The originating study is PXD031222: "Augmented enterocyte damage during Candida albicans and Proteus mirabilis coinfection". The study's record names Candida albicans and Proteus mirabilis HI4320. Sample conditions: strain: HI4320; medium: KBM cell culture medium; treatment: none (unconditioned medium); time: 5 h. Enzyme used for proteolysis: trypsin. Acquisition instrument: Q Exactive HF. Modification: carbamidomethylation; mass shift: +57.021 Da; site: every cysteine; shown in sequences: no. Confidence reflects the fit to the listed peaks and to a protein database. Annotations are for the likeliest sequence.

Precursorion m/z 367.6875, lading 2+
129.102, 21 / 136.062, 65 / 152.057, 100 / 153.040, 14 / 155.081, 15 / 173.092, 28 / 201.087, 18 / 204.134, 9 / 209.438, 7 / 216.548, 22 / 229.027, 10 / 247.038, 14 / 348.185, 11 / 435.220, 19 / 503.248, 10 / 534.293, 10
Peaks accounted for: 204.134 y2 +GK, 348.185 y4 +GS, 435.220 y5 +S, 534.293 y6 +V, 201.087 b2 +AE, 129.102 y1-H2O, 173.092 a2
What it could be:
1. AEVSGSGK 0.99
PTMs: none
Monoisotopic mass: 733.3606 Da
Error: -0.3 ppm
Explained intensity: 31%
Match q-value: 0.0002
Species: Proteus mirabilis
Measured neutral mass: 733.360 Da
Residues whose order the peaks leave open: A1-E2, G5-S6, G7-K8